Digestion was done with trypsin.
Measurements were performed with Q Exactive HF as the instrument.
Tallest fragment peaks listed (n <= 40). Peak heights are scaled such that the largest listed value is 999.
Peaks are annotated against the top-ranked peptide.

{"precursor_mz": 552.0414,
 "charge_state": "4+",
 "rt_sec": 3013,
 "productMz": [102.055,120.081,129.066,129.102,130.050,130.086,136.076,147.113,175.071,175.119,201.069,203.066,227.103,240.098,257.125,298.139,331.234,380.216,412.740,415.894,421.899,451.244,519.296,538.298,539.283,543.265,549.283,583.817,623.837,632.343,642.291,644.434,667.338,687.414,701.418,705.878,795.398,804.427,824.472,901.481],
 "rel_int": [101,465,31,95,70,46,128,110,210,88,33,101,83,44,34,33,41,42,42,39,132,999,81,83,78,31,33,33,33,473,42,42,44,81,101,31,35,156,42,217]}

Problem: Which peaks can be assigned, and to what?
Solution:
| m/z | ion |
|---|---|
| 175.119 | y1 |
| 687.414 | y6 |
| 824.472 | y7 |
| 412.740 | y7++ |
| 519.296 | y10++ |
| 583.817 | y11++ |
| 632.343 | y12++ |
| 421.899 | y12+++ |
| 705.878 | y13++ |
| 257.125 | b2 |
| 538.298 | b5 |
| 667.338 | b6 |
| 795.398 | b7 |
| 240.098 | b2-NH3 |
| 298.139 | int(PEA) |
| 539.283 | int(PALEQ) |
| 102.055 | imm E |
| 120.081 | imm F |

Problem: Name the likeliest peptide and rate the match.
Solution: QQPALEQFPEAAAHSTPVKR, probability 99%

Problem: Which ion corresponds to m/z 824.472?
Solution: It is y7 at m/z 824.472: the last 7 residues (HSTPVKR), charge 1+.

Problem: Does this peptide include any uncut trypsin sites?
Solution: Number missed: 1, directly after K19.

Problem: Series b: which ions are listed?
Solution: b2, b5, b6 and b7.